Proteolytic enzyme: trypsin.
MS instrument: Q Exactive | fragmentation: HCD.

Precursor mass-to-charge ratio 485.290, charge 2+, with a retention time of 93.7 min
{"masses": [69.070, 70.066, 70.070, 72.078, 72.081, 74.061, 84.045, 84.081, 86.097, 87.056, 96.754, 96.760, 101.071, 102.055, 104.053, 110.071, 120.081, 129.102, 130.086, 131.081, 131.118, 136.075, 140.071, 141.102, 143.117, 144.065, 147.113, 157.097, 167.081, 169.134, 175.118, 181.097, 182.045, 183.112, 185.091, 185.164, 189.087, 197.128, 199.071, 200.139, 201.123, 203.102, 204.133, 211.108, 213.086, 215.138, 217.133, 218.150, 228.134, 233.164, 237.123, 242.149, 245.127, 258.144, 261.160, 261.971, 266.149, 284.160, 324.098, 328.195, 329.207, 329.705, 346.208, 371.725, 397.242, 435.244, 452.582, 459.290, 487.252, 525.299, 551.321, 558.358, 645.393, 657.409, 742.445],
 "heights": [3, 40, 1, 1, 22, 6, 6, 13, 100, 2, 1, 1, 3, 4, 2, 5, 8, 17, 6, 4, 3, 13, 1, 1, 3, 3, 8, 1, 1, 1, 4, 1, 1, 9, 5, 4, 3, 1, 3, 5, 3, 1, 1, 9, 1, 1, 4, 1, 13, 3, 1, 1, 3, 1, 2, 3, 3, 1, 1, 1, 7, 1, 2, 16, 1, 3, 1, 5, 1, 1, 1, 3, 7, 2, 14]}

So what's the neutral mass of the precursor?
Subtract 1.00728 from the m/z and multiply the result by 2: 968.565 Da.

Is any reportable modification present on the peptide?
Modifications to report: none.

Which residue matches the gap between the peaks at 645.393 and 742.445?
Here the gap is 97.052, a match for proline (P) with its residue mass of 97.053.

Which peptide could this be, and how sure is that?
INPSVLQAK
Reliability: 99%

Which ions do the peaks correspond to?
147.11	y1
218.15	y2
346.21	y3
459.29	y4
558.36	y5
645.39	y6
742.45	y7
371.73	y7 2+
228.13	b2
129.10	y1-H2O
130.09	y1-NH3
201.12	y2-NH3
328.20	y3-H2O
211.11	b2-NH3
200.14	a2
157.10	internal PS-CO
167.08	internal PS-H2O
185.09	internal PS
242.15	internal LQ
266.15	internal PSV-H2O
284.16	internal PSV
397.24	internal PSVL
525.30	internal PSVLQ
70.07	imm P
72.08	imm V
84.05	imm Q-NH3
84.08	imm K-NH3
86.10	imm L/I
87.06	imm N
101.07	imm Q